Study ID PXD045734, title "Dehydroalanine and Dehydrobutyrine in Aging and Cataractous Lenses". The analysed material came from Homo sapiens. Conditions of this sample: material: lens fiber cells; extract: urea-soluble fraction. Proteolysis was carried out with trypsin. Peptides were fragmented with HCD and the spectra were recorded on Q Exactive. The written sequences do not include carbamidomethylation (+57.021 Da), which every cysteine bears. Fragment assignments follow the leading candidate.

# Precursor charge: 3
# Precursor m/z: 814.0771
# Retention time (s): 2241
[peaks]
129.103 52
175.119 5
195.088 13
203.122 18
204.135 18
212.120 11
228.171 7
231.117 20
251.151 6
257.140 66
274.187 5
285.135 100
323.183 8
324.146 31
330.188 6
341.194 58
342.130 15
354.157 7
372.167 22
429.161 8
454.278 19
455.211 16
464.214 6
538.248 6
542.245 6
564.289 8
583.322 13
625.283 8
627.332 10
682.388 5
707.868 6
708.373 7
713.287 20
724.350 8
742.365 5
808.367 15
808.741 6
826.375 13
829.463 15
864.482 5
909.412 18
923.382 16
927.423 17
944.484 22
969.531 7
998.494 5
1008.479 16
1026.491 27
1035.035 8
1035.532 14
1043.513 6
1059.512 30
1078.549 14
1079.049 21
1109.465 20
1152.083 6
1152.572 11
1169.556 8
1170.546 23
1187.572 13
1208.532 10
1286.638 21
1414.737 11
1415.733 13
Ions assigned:
y1-H2O: 129.103
int HG: 195.088
y2: 204.135
int VK: 228.171
int IH: 251.151
a2: 257.140
b2: 285.135
y3-H2O: 323.183
y3: 341.194
int PED: 342.130
b3-H2O: 354.157
b3: 372.167
int SPED: 429.161
y4: 454.278
b8-H2O++: 455.211
b8++: 464.214
y5: 583.322
b11++: 627.332
y6: 682.388
y12++: 707.868
y12++ isotope: 708.373
b6: 713.287
b7-H2O: 808.367
b7: 826.375
y7: 829.463
b8-H2O: 909.412
b8: 927.423
y8: 944.484
a9: 998.494
b9-H2O: 1008.479
b9: 1026.491
y18++: 1035.035
y18++ isotope: 1035.532
y9: 1059.512
y19++: 1078.549
y19++ isotope: 1079.049
y20++: 1152.083
y10-H2O: 1169.556
y10-NH3: 1170.546
y10: 1187.572
y11: 1286.638
y12: 1414.737
y12 isotope: 1415.733
Sequences that fit:
  HFSPEDLTVKVQDDFVEIHGK (confident)
Mods: none
Formula: C110H166N28O35
Calculated mass: 2439.2070 Da
Explained intensity: 79%
Cleavages seen: 17 of 20
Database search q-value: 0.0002
Source protein: Alpha-crystallin A chain (CRYAA, P02489)
Observed mass: 2439.209 Da